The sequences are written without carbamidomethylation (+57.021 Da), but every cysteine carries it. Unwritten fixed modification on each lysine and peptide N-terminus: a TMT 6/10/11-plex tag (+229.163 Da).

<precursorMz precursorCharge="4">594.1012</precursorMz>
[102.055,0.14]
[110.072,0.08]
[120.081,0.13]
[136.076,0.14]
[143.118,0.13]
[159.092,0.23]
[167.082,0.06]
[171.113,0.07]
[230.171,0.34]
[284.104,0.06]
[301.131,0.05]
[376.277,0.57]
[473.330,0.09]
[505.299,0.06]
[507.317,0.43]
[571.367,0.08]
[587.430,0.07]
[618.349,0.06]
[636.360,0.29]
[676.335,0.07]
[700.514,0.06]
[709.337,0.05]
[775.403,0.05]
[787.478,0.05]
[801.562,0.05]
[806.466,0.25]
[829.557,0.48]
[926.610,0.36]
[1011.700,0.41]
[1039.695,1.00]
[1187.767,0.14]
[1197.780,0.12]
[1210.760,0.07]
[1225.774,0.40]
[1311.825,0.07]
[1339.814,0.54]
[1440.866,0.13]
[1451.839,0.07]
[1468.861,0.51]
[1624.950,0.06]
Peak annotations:
mz,ion
102.055,immonium E
143.118,GL-CO internal
159.092,immonium W
171.113,GL internal
230.171,intact tag
301.131,WN internal
376.277,y1
507.317,y2
587.430,b1
618.349,y3-H2O
636.360,y3
700.514,b2
801.562,a3
806.466,y5
829.557,b3
926.610,b4
1011.700,a5
1039.695,b5
1197.780,a6
1225.774,b6
1311.825,a7
1339.814,b7
1440.866,a8
1451.839,b8-NH3
1468.861,b8
1624.950,b10
Proposed peptide: KLEPIWNEVGLEMK
Estimated probability: 0.99
Elemental formula: C101[13C]12H184N21[15N]3O28S | Precursor mass error: +0.5 ppm | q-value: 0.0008 | From protein: Protein disulfide-isomerase TMX3 (TMX3, Q96JJ7) | Protein positions: 58-71 | Protein's organism: Homo sapiens | Neutral mass: 2372.376 Da | Stretches of unproven order: none

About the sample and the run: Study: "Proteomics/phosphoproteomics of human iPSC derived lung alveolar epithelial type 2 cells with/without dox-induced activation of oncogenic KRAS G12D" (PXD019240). Taxonomy: Homo sapiens. The sample: strain: iPSC line with NKX2-1 GFP and SFTPC tdTomato reporters; material: iPSC-derived alveolar epithelial type 2 cells; genotype: doxycycline-inducible KRAS G12D in AAVS1; extract: whole proteome; tmt mix: doxycycline vs vehicle. Proteolysis was carried out with trypsin. Note that the instrument was Q Exactive HF-X. Fragment m/z values are singly charged equivalents where a charge could be assigned, and as recorded otherwise.